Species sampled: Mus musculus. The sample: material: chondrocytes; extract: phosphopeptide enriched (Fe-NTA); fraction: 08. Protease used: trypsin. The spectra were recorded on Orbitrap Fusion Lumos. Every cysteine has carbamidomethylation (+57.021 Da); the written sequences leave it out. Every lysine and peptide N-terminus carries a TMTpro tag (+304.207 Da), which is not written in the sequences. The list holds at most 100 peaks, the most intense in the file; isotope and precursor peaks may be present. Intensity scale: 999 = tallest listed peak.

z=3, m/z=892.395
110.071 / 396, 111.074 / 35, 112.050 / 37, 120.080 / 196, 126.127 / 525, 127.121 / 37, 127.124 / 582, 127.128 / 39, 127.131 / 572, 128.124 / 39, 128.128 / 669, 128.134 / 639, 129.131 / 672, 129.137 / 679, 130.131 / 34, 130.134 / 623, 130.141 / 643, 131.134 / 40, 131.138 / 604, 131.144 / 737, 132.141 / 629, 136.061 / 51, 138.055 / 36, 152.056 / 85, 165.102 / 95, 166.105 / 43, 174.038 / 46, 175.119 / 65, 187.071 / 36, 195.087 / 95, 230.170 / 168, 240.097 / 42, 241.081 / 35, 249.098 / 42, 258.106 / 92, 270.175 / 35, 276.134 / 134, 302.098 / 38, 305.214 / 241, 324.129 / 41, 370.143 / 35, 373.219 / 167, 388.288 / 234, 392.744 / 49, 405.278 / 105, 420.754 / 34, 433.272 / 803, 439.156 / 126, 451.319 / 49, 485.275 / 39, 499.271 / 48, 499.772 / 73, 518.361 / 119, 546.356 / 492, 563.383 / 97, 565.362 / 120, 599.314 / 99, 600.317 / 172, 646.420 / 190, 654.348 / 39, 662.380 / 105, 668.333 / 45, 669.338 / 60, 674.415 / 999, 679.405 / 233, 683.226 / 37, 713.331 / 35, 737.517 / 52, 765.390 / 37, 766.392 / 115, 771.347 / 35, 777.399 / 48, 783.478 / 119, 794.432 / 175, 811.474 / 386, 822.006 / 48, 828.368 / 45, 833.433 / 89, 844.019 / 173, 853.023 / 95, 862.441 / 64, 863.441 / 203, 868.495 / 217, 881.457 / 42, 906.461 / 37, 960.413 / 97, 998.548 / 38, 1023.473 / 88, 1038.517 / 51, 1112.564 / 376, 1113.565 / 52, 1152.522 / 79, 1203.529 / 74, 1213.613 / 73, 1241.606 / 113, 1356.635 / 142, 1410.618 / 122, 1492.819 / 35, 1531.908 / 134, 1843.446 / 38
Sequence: QLQHGEDEDS[+79.9663]DNEDNKN
Reliability: very strong
Modified residues: phosphorylation on S10
Molecular formula: C92[13C]14H166N27[15N]4O47P
Monoisotopic mass: 2674.1641 Da
Bond coverage: 12 of 16
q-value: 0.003
Protein match: Myb-binding protein 1A (Mybbp1a, Q7TPV4)
Species: Mus musculus
Peptide ends: one end was not made by the enzyme
Annotation: 565.36 y(2) | 679.41 y(3) | 794.43 y(4) | 433.27 b(1) | 546.36 b(2) | 674.42 b(3) | 811.47 b(4) | 868.50 b(5) | 499.27 b(6)(2+) | 1112.56 b(7) | 1241.61 b(8) | 1356.64 b(9) | 662.38 y(3)-NH3 | 777.40 y(4)-NH3 | 713.33 b(10)-H3PO4(2+) | 405.28 a(1) | 518.36 a(2) | 646.42 a(3) | 783.48 a(4) | 1213.61 a(8) | 187.07 int(GE) | 195.09 int(HG) | 302.10 int(GED) | 324.13 int(HGE) | 439.16 int(HGED) | 110.07 Imm-H | 305.21 intact tag | 126.13 tag reporter | 127.12 tag reporter | 127.12 tag reporter | 127.13 tag reporter | 127.13 tag reporter | 128.12 tag reporter | 128.13 tag reporter | 128.13 tag reporter | 129.13 tag reporter | 129.14 tag reporter | 130.13 tag reporter | 130.13 tag reporter | 130.14 tag reporter | 131.13 tag reporter | 131.14 tag reporter | 131.14 tag reporter | 132.14 tag reporter | 111.07 Imm-H+i | 1113.57 b(7)+i